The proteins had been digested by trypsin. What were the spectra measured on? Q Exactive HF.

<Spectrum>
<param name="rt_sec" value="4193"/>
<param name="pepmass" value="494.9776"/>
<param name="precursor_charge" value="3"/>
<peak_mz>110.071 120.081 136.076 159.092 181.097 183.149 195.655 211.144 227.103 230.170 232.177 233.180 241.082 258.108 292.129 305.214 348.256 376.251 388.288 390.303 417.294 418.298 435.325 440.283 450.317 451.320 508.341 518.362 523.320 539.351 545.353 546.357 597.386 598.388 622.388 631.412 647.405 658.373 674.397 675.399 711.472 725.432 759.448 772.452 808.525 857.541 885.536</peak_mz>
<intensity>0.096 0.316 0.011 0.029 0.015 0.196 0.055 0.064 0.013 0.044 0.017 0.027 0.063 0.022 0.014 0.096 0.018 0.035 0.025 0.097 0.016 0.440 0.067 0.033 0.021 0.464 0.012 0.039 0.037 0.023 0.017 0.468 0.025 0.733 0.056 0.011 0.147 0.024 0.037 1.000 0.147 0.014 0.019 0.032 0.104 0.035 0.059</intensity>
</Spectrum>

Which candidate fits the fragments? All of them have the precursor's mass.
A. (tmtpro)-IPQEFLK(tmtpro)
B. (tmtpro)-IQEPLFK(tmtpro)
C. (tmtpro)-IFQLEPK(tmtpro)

Final answer: B, (tmtpro)-IQEPLFK(tmtpro). Tally of matched b and y ions: 4 for A, 9 for B and 2 for C.

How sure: 99%
What each peak is:
- 120.081: F immonium
- 183.149: internal PL-CO
- 211.144: internal PL
- 227.103: internal EP
- 258.108: internal QE
- 305.214: whole tag
- 390.303: a1
- 418.298: b1
- 451.320: y1
- 518.362: a2
- 546.357: b2
- 598.388: y2
- 647.405: a3
- 658.373: b3-NH3
- 675.399: b3
- 711.472: y3
- 772.452: b4
- 808.525: y4
- 857.541: a5
- 885.536: b5